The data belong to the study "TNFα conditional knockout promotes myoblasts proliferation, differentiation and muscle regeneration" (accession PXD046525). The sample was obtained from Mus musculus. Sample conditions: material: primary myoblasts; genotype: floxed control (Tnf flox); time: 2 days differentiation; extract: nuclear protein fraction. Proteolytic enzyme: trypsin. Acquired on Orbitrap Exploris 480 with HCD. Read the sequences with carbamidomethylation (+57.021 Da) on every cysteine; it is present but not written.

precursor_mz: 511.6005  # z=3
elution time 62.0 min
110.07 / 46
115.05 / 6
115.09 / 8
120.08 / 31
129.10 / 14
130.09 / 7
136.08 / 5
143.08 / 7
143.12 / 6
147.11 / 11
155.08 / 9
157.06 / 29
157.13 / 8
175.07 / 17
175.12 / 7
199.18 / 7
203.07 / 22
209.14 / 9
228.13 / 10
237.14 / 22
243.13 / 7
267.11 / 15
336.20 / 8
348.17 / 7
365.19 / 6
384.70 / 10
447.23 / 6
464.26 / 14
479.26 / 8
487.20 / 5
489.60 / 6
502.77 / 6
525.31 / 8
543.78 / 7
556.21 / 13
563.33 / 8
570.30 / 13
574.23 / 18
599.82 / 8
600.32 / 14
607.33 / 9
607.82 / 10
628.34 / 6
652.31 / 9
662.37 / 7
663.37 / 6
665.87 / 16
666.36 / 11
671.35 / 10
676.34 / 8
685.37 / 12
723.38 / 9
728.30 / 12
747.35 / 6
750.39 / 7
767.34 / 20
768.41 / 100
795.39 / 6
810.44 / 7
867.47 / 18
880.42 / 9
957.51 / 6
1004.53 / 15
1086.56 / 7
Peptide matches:
1. SDVQVHVPTFTFR [0.99]
Monoisotopic mass: 1531.7783 Da | Precursor mass error: +0.9 ppm | Bond coverage: 8 of 12 | From protein: Interferon-inducible double-stranded RNA-dependent protein kinase activator A (Prkra, Q9WTX2) | Protein positions: 57-69
Marked peaks: 768.41: y6 | 110.07: Imm-H | 120.08: Imm-F | 237.14: int(VH) | 203.07: b2 | 867.47: y7 | 175.07: a2 | 665.87: y11 2+ | 1004.53: y8 | 464.26: int(VQVH) | 570.30: y4 | 671.35: y5 | 384.70: y6 2+ | 607.82: y10-NH3 2+ | 228.13: int(VQ) | 607.33: y10-H2O 2+ | 209.14: int(VH-CO) | 723.38: y12 2+ | 336.20: int(VHV) | 750.39: y6-H2O | 1086.56: y9-NH3 | 175.12: y1 | 502.77: y8 2+ | 365.19: int(QVH)
Probably mixed in: HEYGSPGILEFFHHQLK [z=4] - 147.11: y1 | 267.11: b2 | 487.20: b4 | 525.31: y4 | 574.23: b5 | 662.37: y5 | 728.30: b7